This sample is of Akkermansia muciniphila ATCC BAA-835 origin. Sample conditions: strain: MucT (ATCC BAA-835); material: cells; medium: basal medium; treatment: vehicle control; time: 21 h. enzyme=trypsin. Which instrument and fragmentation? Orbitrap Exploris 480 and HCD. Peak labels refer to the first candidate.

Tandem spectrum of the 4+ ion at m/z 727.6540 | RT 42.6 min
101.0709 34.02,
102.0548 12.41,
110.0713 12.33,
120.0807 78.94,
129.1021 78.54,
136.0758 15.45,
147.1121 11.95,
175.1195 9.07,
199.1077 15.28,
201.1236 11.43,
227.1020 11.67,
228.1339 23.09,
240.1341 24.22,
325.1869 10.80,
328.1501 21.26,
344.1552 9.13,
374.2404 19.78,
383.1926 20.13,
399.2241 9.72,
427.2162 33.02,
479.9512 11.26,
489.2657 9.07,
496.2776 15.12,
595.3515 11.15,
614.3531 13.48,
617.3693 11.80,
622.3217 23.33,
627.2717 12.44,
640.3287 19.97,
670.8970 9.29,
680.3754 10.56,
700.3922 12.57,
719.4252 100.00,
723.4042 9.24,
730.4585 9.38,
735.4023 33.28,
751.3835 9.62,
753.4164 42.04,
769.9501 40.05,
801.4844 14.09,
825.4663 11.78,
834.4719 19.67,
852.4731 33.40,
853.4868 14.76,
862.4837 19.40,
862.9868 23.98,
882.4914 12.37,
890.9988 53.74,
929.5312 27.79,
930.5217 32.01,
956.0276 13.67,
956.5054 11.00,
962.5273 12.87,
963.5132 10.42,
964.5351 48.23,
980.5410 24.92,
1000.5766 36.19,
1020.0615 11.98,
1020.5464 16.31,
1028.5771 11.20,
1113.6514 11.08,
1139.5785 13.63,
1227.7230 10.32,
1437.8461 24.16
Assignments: y1 (147.1121); y4 (374.2404); y5 (489.2657); y6 (617.3693); y7 (730.4585); y8 (801.4844); y9 (929.5312); y10 (1000.5766); y11 (1113.6514); y12 (1227.7230); y12++ (614.3531); y13++ (670.8970); y14 (1437.8461); y14++ (719.4252); y14+++ (479.9512); y15++ (769.9501); y17++ (862.4837); y18++ (890.9988); y19++ (964.5351); y20++ (1028.5771); b6 (640.3287); b7 (753.4164); b8 (852.4731); b9 (980.5410); y1-H2O (129.1021); y16-NH3++ (825.4663); y17-H2O++ (853.4868); y18-NH3++ (882.4914); y19-NH3++ (956.0276); y20-NH3++ (1020.0615); b2-H2O (240.1341); b6-H2O (622.3217); b7-H2O (735.4023); b8-H2O (834.4719); b9-H2O (962.5273); b9-NH3 (963.5132); a1 (102.0548); precursor-NH3++++ (723.4042); internal TP (199.1077); internal PE (227.1020); internal VQ (228.1339); internal PLN (325.1869); internal GGQT (344.1552); internal PEGV (383.1926); internal EGVI (399.2241); internal PEGVI (496.2776); immonium Q (101.0709); immonium F (120.0807); y17++ M+1 (862.9868)
Rank 1: EKPEGVIVQFGGQTPLNIAQALKDAGVK
ID confidence: almost certain
PTMs: none; Chemical formula: C130H215N35O40; Theoretical neutral mass: 2906.5866 Da; Mass error: +0.1 ppm; Explained intensity: 83%; Backbone bonds with an ion: 19 of 27; Order not shown by the fragments: E1-V6, G12-Q13, A25-V27